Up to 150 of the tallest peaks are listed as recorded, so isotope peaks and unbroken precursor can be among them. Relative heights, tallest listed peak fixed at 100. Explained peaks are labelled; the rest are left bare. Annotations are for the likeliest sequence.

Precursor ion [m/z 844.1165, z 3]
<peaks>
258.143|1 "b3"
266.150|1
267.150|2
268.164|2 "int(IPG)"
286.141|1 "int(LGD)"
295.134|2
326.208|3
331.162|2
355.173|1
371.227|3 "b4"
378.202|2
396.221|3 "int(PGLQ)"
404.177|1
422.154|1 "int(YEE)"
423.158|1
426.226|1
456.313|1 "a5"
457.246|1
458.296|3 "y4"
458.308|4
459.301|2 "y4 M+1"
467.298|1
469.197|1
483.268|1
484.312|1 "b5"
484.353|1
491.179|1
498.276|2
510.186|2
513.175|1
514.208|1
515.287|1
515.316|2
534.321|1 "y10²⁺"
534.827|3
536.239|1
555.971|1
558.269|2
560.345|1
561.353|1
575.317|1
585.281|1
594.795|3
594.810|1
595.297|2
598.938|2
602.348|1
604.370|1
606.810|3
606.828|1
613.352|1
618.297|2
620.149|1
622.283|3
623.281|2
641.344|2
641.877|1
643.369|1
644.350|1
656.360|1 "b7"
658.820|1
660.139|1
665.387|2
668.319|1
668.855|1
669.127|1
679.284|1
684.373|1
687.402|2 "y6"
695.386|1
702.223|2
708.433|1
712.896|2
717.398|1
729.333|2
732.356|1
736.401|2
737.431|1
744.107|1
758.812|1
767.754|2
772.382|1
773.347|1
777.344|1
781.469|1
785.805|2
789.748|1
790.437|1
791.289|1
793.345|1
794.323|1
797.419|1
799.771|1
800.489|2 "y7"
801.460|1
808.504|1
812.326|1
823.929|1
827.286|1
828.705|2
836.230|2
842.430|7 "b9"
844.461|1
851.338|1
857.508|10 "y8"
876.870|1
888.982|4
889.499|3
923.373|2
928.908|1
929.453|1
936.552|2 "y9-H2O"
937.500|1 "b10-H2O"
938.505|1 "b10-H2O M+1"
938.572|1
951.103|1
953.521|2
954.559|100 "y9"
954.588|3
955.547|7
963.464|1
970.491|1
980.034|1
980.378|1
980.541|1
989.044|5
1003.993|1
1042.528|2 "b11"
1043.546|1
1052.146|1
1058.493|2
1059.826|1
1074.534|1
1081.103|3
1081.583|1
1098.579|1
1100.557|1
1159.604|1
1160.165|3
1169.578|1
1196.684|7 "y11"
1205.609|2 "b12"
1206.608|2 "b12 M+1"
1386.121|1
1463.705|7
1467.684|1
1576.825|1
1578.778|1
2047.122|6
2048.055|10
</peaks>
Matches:
  LSGILGDADISYEEIPGLQTPTLK - very high, 99%
Molecular formula: C113H184N26O39
Theoretical neutral mass: 2529.3214 Da
Mass error: +2.5 ppm
Share of listed intensity explained: 42%
Cleavages seen: 14 of 23
Measured neutral mass: 2529.328 Da

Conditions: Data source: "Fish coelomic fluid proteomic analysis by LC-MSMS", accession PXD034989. The proteins underwent trypsin digestion. Data acquired on timsTOF Pro.